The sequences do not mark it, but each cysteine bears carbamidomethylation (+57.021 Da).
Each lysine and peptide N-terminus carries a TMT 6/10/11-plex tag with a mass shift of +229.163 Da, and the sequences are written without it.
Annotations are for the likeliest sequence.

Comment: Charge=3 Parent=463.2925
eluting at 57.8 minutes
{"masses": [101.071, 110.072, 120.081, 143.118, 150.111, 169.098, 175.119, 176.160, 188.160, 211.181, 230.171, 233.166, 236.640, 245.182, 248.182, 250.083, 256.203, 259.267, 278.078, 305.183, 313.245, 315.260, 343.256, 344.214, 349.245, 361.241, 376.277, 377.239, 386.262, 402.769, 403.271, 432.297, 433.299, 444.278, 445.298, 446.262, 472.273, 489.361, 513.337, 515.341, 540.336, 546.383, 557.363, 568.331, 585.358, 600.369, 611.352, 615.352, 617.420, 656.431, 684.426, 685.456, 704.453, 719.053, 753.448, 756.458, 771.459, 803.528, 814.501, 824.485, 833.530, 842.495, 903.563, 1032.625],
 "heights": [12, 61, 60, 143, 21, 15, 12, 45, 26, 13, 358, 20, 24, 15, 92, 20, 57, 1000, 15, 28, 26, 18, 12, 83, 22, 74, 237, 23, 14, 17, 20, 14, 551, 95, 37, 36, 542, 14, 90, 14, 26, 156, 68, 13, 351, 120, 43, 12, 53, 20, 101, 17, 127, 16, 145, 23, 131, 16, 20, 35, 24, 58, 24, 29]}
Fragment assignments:
376.28: y_1
433.30: y_2
546.38: y_3
617.42: y_4
704.45: y_5
803.53: y_6
344.21: b_1
472.27: b_2
585.36: b_3
684.43: b_4
771.46: b_5
842.50: b_6
568.33: b_3-NH3
753.45: b_5-H2O
824.49: b_6-H2O
444.28: a_2
557.36: a_3
656.43: a_4
814.50: a_6
101.07: Imm-Q
230.17: tag ion
Assignment: NQLVSALGK
Estimated probability: 0.99
Other contenders: none close
Elemental formula: C56[13C]8H112N14[15N]2O17
Error: -3.1 ppm
Bond coverage: 8 of 8
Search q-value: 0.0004
Protein: Pectate lyase (pel, P39116)
Location: 60-68
Organism: Bacillus subtilis
Residues the ladder does not order: none

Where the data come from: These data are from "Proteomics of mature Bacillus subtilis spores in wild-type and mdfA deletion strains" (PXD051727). The sample was sourced from Bacillus subtilis PY79. Sample conditions: strain: PY79; material: mature spores; extract: high pH reversed-phase peptide fraction; fraction: 7. The proteins had been digested by trypsin. The instrument in this experiment was Orbitrap Fusion.